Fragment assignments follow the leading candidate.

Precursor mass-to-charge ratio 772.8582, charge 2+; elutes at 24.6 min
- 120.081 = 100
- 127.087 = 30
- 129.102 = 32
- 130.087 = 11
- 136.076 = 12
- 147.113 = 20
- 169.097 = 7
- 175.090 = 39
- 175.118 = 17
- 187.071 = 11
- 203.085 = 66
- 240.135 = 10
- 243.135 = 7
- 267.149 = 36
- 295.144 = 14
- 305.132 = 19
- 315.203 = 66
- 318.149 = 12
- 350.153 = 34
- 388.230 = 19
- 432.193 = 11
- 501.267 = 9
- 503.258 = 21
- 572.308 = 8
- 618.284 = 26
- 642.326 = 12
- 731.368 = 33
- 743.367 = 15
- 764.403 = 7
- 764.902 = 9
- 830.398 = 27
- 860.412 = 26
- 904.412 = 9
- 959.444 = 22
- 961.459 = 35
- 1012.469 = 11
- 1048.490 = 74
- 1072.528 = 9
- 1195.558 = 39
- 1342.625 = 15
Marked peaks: 175.118 y(1), 388.230 y(3), 503.258 y(4), 618.284 y(5), 731.368 y(6), 860.412 y(7), 961.459 y(8), 1048.490 y(9), 1195.558 y(10), 1342.625 y(11), 203.085 b(2), 350.153 b(3), 175.090 a(2), 243.135 internal EL, 267.149 internal FF-CO, 295.144 internal FF, 120.081 imm F
Possible sequences:
1. AMFFSTELDDNVR (0.99)
Formula: C67H101N17O23S
Backbone bonds with an ion: 10 of 12
Taxon: Brachypodium distachyon
Order not fixed by the main ion series: A1-M2, N11-V12

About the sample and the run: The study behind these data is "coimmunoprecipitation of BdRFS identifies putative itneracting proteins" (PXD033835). Source organism: Brachypodium distachyon. Co-IP eluates run briefly on 12.5% SDS-PAGE, excised as single band, reduced, alkylated, in-gel trypsin digested; nanoLC on C18 PepMap 25 cm, 30 min gradient; Q Exactive HF-X top-15 DDA with HCD. Recorded for this sample: material: leaf; health: healthy; extract: co-immunoprecipitation eluate, in-gel trypsin digest. For digestion, trypsin was used. Peptides were fragmented with HCD.